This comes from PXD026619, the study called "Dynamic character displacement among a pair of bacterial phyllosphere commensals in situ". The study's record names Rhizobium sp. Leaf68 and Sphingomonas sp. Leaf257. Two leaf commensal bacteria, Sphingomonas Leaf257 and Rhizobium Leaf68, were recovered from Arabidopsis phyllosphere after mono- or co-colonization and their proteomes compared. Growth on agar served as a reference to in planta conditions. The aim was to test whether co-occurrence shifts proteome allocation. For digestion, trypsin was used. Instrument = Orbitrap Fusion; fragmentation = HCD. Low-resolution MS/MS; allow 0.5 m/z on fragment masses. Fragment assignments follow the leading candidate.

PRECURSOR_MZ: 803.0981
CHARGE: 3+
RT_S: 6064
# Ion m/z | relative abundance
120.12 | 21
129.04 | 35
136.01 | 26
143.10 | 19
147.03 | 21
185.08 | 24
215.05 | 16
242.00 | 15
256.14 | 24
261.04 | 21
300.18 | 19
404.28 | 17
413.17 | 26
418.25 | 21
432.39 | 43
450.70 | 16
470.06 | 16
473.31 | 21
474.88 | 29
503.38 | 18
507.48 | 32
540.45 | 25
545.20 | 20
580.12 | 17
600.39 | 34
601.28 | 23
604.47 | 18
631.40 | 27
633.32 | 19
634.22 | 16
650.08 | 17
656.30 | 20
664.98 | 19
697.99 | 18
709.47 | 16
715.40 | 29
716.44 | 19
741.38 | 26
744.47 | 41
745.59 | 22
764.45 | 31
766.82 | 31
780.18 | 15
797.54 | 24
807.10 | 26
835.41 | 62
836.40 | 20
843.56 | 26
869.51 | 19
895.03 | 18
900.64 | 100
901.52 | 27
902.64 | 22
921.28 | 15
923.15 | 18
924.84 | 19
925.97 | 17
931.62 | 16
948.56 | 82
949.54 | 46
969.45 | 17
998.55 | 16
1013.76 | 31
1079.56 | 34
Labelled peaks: 147.03 (y1 +K), 404.28 (y3 +EK), 503.38 (y4 +V), 631.40 (y5 +Q), 744.47 (y6 +L), 843.56 (y7 +V), 900.64 (y8 +G), 1013.76 (y9 +L), 507.48 (y9 2+), 600.39 (y11 2+ +GE), 664.98 (y12 2+ +E), 764.45 (b6), 835.41 (b7 +A), 418.25 (b7 2+), 948.56 (b8 +L), 474.88 (b8 2+), 1079.56 (b9 +M), 540.45 (b9 2+), 633.32 (b11 2+ +EG), 697.99 (b12 2+ +E), 129.04 (y1-H2O or a1), 136.01 (Y immonium), 745.59 (y6 isotope), 836.40 (b7 isotope), 901.52 (y8 isotope), 949.54 (b8 isotope)
Interpretation: RLEMAYALMEGELGVLQVEKK (high)
Modified residues: none; Elemental formula: C106H179N27O32S2; Error: +3.1 ppm; Matched intensity: 53%; Cleavages seen: 14 of 20; Neutral mass: 2406.272 Da